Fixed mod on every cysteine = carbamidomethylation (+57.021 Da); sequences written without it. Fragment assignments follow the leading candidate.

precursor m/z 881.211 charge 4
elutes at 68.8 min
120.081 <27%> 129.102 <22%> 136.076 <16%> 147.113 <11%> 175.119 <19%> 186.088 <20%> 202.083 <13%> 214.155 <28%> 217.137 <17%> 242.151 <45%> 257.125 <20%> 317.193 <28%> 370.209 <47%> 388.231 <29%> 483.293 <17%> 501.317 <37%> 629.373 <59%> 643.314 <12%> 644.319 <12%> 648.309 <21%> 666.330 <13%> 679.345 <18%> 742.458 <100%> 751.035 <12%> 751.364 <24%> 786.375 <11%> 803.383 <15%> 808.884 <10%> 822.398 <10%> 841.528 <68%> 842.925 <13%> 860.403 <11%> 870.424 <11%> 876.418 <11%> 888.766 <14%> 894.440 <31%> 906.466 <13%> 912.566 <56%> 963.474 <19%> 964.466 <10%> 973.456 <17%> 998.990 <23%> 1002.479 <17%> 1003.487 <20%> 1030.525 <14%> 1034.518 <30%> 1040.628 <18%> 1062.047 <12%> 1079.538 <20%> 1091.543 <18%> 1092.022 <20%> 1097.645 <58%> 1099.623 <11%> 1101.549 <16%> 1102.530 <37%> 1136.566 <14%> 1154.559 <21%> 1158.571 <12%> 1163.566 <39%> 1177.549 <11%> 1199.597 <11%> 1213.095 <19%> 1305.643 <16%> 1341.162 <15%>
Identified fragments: 175.119 y1; 317.193 y3; 388.231 y4; 501.317 y5; 629.373 y6; 742.458 y7; 841.528 y8; 912.566 y9; 1040.628 y10; 1097.645 y11; 973.456 b8; 1101.549 b9; 906.466 b16++; 963.474 b17++; 998.990 b18++; 666.330 b18+++; 1034.518 b19++; 1091.543 b20++; 1163.566 b22++; 1213.095 b23++; 1305.643 b25++; 1341.162 b26++; 894.440 b26+++; 1154.559 b22-H2O++; 217.137 a2; 186.088 int. NA; 202.083 int. NS; 214.155 int. IQ-CO; 242.151 int. IQ; 257.125 int. NAA; 120.081 imm. F
Peptide: MLSDFEHLKPGDTVIQNAANSGVGQAVIQIAAAR, 0.99
Molecular formula: C152H249N45O49S | Calculated mass: 3520.8097 Da | Bond coverage: 18 of 33 | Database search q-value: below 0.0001 | Observed mass: 3520.815 Da | Order taken from the database: M1-L8, P10-Q16, S21-G22

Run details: Sample source (organism): Scophthalmus maximus. Experimental condition: material: liver lipid droplets; time: 48 hours post-injection; treatment: PBS injection (control). The digestion used trypsin. Instrument: Q Exactive HF; fragmentation: HCD.